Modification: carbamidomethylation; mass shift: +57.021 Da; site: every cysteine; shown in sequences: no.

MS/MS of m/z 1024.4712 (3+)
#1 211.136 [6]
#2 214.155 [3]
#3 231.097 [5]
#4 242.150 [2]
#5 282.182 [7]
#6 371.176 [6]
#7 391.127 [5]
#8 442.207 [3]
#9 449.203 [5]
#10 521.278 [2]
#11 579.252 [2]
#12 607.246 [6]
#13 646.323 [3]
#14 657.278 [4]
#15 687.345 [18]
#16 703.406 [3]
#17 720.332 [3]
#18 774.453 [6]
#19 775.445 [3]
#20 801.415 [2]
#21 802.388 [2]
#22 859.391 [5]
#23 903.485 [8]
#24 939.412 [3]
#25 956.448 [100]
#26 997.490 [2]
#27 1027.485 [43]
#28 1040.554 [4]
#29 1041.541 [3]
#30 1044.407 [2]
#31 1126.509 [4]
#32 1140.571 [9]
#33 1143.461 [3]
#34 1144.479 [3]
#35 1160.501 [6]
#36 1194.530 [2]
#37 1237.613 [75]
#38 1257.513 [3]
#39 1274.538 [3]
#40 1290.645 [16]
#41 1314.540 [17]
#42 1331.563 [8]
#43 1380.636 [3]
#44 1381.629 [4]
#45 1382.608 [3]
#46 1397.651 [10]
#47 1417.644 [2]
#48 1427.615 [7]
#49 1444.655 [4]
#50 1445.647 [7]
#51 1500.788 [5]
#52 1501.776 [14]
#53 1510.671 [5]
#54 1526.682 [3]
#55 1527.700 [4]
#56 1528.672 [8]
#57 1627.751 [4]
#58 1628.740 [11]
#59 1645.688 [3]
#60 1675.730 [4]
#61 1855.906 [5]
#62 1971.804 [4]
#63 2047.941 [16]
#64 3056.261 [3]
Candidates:
* QLESFHM(ox)DGVNGITECPIAPGDTFTYR: 0.99
PTMs: oxidation on M7
Matched intensity: 71%
Bonds covered: 13 of 26
Measured neutral mass: 3070.392 Da
Peak annotations:
m/z 214.16: a2
m/z 231.10: internal TE
m/z 242.15: b2
m/z 282.18: internal PIA
m/z 371.18: internal CPI
m/z 391.13: internal TEC
m/z 657.28: b12-H2O²⁺
m/z 687.35: y5
m/z 859.39: y7
m/z 939.41: y8-NH3
m/z 956.45: y8
m/z 1027.49: y9
m/z 1044.41: b9-NH3
m/z 1126.51: b21-H2O²⁺
m/z 1140.57: y10
m/z 1143.46: b10-NH3
m/z 1160.50: b10
m/z 1237.61: y11
m/z 1257.51: b11-NH3
m/z 1274.54: b11
m/z 1314.54: b12-NH3
m/z 1331.56: b12
m/z 1380.64: y12-NH3
m/z 1381.63: y12-NH3 iso1
m/z 1397.65: y12
m/z 1427.62: b13-NH3
m/z 1444.66: b13
m/z 1445.65: b13 iso1
m/z 1526.68: y13
m/z 1527.70: b14-H2O
m/z 1528.67: b14-NH3
m/z 1627.75: y14

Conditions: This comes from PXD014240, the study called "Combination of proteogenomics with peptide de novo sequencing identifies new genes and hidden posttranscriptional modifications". The sample derives from Sordaria macrospora. Recorded for this sample: strain: R19027 (wild type); genotype: wild type; genome: PRJNA391581; material: mycelium; time: 7 days; medium: BMM liquid medium; method: trypsin digestion, pH 8. Digestion enzyme: trypsin.